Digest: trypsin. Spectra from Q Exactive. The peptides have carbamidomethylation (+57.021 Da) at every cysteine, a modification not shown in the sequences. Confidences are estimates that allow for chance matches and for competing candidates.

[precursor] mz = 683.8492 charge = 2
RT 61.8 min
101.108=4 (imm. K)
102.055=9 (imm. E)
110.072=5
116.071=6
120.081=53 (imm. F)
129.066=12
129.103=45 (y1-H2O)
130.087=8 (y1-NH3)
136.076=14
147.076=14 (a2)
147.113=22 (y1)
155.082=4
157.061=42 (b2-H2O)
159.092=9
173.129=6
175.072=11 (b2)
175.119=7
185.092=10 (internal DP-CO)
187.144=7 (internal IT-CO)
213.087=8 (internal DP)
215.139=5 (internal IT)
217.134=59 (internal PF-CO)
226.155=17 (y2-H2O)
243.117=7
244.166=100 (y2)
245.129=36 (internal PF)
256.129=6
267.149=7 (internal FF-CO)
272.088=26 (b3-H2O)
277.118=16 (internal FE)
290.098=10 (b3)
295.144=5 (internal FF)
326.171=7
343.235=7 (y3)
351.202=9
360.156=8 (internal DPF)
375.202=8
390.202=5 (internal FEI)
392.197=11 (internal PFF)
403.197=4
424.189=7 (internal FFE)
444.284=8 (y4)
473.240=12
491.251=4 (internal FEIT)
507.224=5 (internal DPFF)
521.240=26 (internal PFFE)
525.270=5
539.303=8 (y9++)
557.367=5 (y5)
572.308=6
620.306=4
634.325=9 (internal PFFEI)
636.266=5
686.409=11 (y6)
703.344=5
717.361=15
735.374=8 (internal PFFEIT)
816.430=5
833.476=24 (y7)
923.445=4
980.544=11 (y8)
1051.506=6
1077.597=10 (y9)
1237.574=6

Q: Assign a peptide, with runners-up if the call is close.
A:
* SSDPFFEITVPK (0.99)

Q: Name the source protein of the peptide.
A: Apolipoprotein B (APOB, A0A3Q2HRX3), residues 3798 to 3809.

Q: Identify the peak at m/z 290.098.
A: m/z: 290.098 | Ion: b3 | Description: the first 3 residues (SSD), charge 1+

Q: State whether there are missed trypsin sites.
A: None present.

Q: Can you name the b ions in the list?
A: b2 and b3.